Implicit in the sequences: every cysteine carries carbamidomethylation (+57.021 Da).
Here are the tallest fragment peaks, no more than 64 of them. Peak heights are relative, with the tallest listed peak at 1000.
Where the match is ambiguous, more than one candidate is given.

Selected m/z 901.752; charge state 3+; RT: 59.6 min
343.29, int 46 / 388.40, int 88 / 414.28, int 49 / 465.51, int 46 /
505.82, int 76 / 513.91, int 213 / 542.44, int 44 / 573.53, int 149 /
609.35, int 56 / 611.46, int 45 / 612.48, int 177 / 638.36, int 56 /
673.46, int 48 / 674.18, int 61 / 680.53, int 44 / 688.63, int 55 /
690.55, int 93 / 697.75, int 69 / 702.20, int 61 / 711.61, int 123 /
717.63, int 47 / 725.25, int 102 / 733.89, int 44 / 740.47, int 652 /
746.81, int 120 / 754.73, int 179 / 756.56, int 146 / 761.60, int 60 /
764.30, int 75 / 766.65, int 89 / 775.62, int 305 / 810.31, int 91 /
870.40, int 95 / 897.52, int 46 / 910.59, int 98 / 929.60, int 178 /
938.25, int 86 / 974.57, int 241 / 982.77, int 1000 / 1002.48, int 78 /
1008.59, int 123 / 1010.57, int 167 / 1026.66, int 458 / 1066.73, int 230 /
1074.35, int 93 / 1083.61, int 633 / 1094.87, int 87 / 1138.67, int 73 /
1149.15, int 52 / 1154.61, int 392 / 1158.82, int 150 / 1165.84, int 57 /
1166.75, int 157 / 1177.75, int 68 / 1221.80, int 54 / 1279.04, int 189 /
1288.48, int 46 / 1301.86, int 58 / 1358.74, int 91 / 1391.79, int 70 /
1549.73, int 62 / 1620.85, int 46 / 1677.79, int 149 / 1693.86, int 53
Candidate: GAP[Oxidation]GDRGEPGPP[Oxidation]GPAGFAGPP[Oxidation]GADGQP[Oxidation]GAK [long shot]; else GAPGDRGEP[Oxidation]GPP[Oxidation]GPAGFAGPP[Oxidation]GADGQP[Oxidation]GAK [long shot]
The doubt is over which residue is modified.
Peak identities (top candidate): {"y4+": 388.40, "b5+": 414.28, "y10++": 465.51, "y11++": 513.91, "y6+": 573.53, "b7-H2O+": 609.35, "b15++": 673.46, "y7+": 688.63, "b16++": 702.20, "b8+": 756.56, "b17-H2O++": 766.65, "b17++": 775.62, "y20++": 897.52, "b10+": 910.59, "y10+": 929.60, "y22++": 974.57, "b23++ or y11-H2O+": 1008.59, "y11+": 1026.66, "y12+": 1083.61, "b25++": 1094.87, "y13+": 1154.61, "b26++": 1158.82, "b13+": 1177.75, "y28++": 1288.48, "y14+": 1301.86, "y15+": 1358.74, "b17+": 1549.73, "b18+": 1620.85, "b19+": 1677.79}

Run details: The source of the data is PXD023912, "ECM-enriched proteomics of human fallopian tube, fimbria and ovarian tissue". Material from Homo sapiens was analysed. Sample conditions: material: ovary; clinical group: healthy; extract: ECM-enriched fraction. Protein digestion was performed with trypsin. Instrument = Q Exactive. Fragments were measured at unit resolution, so match them within 0.5 m/z.